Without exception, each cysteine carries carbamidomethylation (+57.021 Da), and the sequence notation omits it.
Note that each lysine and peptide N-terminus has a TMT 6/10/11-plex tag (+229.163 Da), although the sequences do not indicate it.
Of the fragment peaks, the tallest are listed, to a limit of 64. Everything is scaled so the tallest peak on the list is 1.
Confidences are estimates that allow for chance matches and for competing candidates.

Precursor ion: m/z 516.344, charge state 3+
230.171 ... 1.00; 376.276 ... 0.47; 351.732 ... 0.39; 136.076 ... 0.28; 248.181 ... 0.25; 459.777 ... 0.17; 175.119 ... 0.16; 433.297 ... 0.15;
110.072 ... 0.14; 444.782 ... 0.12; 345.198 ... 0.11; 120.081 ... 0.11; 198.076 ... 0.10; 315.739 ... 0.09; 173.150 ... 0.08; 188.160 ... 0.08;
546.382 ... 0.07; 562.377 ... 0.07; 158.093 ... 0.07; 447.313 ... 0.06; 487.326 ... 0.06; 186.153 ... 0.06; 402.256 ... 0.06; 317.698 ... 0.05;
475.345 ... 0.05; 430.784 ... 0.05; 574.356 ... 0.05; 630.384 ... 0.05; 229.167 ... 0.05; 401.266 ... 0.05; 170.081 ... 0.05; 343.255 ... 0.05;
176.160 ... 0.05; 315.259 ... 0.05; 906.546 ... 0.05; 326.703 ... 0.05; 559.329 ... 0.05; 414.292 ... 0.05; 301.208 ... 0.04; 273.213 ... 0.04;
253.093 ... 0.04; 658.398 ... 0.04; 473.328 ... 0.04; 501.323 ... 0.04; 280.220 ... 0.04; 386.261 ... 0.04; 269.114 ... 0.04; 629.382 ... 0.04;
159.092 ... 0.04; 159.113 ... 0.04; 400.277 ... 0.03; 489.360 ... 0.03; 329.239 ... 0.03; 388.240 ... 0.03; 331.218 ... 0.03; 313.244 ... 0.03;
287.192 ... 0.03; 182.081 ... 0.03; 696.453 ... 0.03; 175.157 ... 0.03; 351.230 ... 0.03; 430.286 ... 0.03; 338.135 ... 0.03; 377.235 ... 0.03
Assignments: [(376.28, "y1 +K"), (433.30, "y2 +G"), (546.38, "y3 +L"), (351.73, "b2++ +KD"), (401.27, "b3++ +V"), (444.78, "b4++ +S"), (501.32, "b5++ +L"), (230.17, "cleaved tag")]
Potential peptides:
- KDVSLLGK (confidence 99%)
Monoisotopic mass: 1546.0063 Da
Backbone bonds with an ion: 6 of 7
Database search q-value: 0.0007

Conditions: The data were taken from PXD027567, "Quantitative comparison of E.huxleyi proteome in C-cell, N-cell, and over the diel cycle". In terms of species, the sample is from Emiliania huxleyi. Proteins were digested with trypsin. Spectra were recorded on Q Exactive HF using HCD fragmentation.